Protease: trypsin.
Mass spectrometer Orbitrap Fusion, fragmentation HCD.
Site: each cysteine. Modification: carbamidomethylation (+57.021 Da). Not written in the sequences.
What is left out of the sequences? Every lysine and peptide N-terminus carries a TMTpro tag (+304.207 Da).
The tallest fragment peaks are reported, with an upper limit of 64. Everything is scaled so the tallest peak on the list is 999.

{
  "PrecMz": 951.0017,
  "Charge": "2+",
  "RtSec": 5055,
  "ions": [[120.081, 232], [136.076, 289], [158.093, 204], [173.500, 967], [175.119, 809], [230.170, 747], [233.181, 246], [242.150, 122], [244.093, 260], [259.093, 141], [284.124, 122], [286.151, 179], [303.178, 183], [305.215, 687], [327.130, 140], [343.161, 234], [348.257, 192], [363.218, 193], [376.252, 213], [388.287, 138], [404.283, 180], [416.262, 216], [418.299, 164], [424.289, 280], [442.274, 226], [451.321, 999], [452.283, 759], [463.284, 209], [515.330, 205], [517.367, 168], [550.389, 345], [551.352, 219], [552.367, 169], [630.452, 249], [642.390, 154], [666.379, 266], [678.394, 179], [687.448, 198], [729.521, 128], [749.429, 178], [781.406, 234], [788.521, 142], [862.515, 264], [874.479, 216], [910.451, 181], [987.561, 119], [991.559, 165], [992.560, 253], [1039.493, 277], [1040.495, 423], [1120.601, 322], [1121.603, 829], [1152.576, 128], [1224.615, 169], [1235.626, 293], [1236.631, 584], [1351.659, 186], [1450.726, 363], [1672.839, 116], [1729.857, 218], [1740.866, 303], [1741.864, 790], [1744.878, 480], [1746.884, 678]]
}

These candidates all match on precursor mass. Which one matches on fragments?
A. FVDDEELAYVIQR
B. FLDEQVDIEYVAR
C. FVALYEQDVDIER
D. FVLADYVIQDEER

The answer is A, FVDDEELAYVIQR.

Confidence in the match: very strong, 99%
Peak identities: 120.081 [imm(F)]; 136.076 [imm(Y)]; 158.093 [y1-NH3]; 175.119 [y1]; 286.151 [y2-NH3]; 303.178 [y2]; 305.215 [cleaved tag]; 416.262 [y3]; 424.289 [a1]; 452.283 [b1]; 515.330 [y4]; 551.352 [b2]; 666.379 [b3]; 678.394 [y5]; 749.429 [y6]; 781.406 [b4]; 862.515 [y7]; 910.451 [b5]; 991.559 [y8]; 1039.493 [b6]; 1120.601 [y9]; 1152.576 [b7]; 1235.626 [y10]